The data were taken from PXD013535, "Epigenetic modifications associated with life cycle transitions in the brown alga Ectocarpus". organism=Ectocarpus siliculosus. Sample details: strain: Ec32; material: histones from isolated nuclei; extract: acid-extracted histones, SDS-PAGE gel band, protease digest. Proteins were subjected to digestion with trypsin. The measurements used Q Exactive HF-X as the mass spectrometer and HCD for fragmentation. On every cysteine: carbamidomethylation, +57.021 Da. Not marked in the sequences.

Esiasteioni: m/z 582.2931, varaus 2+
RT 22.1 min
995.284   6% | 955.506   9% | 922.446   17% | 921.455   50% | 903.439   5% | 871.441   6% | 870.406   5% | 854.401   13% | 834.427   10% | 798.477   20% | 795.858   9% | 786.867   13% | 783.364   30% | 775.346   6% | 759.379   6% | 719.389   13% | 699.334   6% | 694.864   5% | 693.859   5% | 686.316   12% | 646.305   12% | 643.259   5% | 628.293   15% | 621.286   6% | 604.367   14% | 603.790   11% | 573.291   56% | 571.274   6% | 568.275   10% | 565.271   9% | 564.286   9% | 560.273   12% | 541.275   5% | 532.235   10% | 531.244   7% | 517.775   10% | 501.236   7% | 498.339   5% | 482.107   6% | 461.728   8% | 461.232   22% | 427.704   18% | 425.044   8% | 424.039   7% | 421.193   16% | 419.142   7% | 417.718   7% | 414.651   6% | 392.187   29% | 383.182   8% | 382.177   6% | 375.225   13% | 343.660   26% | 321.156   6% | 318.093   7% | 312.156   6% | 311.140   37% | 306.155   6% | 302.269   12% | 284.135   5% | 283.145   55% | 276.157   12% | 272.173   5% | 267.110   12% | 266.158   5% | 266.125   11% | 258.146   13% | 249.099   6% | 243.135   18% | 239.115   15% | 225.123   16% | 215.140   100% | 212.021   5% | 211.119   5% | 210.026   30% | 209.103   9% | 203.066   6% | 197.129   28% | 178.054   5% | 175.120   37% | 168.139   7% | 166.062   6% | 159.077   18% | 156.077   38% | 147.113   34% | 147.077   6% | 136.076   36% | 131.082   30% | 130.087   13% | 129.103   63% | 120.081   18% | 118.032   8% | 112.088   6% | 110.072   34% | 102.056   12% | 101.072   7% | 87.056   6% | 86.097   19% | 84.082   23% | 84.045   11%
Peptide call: ELSDDTKVQ[Deamidated]K
Confidence: 99%
Modifications: deamidation on Q9 | Precursor error: -0.1 ppm | Species: Ectocarpus siliculosus | Observed mass: 1162.572 Da | Order not fixed by the main ion series: T6-K7
Annotated peaks:
ion	m/z
a2+	215.140
y1-H2O+	129.103
precursor-H2O++	573.291
y8+	921.455
y1+	147.113
Imm-K-NH3	84.082
y8++	461.232
Imm-L/I	86.097
b2+	243.135
b2-H2O+	225.123
y5+	604.367
y1-NH3+	130.087
y2-H2O+	258.146
y3+	375.225
y6+	719.389
a1+	102.056
y2+	276.157
Imm-E-H2O	84.045
y7+	834.427
y9++	517.775
y7++	417.718
int. SDDT	419.142
int. SDD	318.093
b3-H2O+	312.156
y8-H2O+	903.439
b6-H2O+	643.259